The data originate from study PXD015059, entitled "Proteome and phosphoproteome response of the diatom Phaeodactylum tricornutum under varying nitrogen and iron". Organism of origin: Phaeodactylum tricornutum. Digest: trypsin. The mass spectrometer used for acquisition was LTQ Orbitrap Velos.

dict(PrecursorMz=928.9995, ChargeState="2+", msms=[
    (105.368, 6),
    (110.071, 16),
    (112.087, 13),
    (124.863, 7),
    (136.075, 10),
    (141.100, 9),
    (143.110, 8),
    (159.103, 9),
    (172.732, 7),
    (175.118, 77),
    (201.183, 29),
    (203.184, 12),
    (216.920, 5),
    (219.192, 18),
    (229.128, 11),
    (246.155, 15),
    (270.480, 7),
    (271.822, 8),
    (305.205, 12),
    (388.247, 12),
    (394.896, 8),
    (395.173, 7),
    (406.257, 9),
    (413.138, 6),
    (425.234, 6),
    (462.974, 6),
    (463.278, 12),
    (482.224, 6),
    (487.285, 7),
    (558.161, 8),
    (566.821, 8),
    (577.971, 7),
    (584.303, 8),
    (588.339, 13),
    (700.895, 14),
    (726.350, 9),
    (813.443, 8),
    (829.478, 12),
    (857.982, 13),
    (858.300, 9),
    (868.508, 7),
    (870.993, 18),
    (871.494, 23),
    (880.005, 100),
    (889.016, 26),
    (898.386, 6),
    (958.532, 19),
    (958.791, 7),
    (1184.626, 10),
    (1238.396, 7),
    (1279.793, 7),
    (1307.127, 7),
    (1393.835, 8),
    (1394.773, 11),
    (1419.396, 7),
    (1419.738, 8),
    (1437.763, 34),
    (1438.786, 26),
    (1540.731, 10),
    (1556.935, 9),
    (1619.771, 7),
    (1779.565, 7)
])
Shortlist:
- [iTRAQ8plex]-TGLS[Phospho]REQLTQLAR [probable]
- [iTRAQ8plex]-T[Phospho]GLSREQLTQLAR [unlikely]
Calculated monoisotopic mass: 1855.9824 Da
Precursor mass error: +1.1 ppm
Matched intensity: 36%
From protein: Uncharacterized protein (PHATRDRAFT_bd1686, B7S450)
Position in protein: 321-333
Taxon: Phaeodactylum tricornutum
Order not fixed by the main ion series: L3-R5, Q7-L8, Q10-L11
Assignments (top candidate): R-NH3 immonium 112.09, y1 175.12, y2-NH3 229.13, y2 246.16, b1 406.26, b2 463.28, y4 487.29, y5 588.34, b10-H3PO4++ 700.90, y7 829.48, precursor-H3PO4++ 880.01, y8 958.53